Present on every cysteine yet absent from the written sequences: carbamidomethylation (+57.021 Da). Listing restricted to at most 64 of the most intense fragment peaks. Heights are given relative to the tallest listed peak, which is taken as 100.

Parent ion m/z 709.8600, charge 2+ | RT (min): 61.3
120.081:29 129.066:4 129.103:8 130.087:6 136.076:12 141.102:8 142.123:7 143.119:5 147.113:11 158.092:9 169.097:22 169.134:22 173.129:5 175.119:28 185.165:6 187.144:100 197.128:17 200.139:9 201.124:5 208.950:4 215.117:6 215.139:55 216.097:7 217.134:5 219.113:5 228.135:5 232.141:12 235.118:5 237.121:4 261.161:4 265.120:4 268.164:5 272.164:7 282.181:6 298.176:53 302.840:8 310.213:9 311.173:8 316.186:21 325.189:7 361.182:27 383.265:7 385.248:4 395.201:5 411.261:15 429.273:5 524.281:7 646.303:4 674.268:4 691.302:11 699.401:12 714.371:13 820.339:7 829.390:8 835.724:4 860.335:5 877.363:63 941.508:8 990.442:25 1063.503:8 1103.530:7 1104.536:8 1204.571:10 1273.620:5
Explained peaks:
ion	m/z
a2	187.144
y8	877.363
b2	215.139
b3-H2O	298.176
y1	175.119
y3	361.182
y9	990.442
b3	316.186
b2-H2O	197.128
b4-H2O	411.261
y2	232.141
y6	691.302
y11	1204.571
y1-NH3	158.092
y10 isotope	1104.536
y10	1103.530
y7	820.339
internal-NT	216.097
y2-NH3	215.117
y8-NH3	860.335
b4	429.273
y6-NH3	674.268
First choice: TLTLLGENTDEGR
Confidence: secure
Modified residues: none
Chemical formula: C58H99N17O24
Calculated monoisotopic mass: 1417.7049 Da
Cleavages seen: 9 of 12
Protein: Probable protease (sohB, B4EW27)
Protein positions: 231-243
Residues whose order the peaks leave open: T1-L2, N8-D10

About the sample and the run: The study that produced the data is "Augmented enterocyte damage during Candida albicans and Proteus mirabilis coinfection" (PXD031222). Species listed for the study: Candida albicans and Proteus mirabilis HI4320. Sample details: strain: HI4320; medium: KBM cell culture medium; treatment: none (unconditioned medium); time: 5 h. The proteins had been digested by trypsin. Instrument for these spectra: Q Exactive HF.